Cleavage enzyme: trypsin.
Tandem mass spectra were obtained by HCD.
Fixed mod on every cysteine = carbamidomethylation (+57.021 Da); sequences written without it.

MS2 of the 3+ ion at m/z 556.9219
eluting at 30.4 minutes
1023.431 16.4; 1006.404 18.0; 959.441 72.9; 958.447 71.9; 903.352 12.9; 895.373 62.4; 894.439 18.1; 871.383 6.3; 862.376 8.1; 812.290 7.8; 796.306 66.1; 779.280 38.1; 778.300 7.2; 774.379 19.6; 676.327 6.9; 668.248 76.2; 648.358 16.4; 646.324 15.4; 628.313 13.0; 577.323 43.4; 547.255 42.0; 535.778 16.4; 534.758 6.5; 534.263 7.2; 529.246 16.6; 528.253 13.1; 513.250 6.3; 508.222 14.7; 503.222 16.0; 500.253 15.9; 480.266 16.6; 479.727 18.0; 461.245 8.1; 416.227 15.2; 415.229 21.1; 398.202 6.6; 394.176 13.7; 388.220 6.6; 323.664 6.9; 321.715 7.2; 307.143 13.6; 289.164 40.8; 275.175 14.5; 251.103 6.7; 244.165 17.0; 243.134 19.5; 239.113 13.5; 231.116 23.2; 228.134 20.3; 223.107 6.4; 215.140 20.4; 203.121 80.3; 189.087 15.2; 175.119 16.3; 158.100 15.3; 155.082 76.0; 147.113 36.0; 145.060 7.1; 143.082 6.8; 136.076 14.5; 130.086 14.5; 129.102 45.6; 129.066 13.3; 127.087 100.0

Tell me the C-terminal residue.
Lysine, symbol K.

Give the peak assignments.
147.113 y1 +K; 307.143 y2 +C; 394.176 y3 +S; 508.222 y4 +N; 668.248 y5 +C; 796.306 y6 +Q; 895.373 y7 +V; 1023.431 y8 +Q; 231.116 b2 +MV; 547.255 b6; 646.324 b7 +V; 774.379 b8 +Q; 129.102 y1-H2O; 130.086 y1-NH3; 778.300 y6-H2O; 779.280 y6-NH3; 1006.404 y8-NH3; 529.246 b6-H2O; 628.313 b7-H2O; 203.121 a2; 228.134 int(AGV)

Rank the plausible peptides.
MVTSAGVQVQCNSCK
Match probability: 99%

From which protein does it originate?
Zinc finger MYM-type protein 4 (ZMYM4, Q5VZL5), residues 569 to 583.

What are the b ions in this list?
b2, b6, b7 and b8.

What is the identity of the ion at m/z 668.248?
Ion: y5. m/z: 668.248. Corresponds to the last 5 residues (CNSCK), charge 1+.

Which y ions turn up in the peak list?
y1, y2, y3, y4, y5, y6, y7 and y8.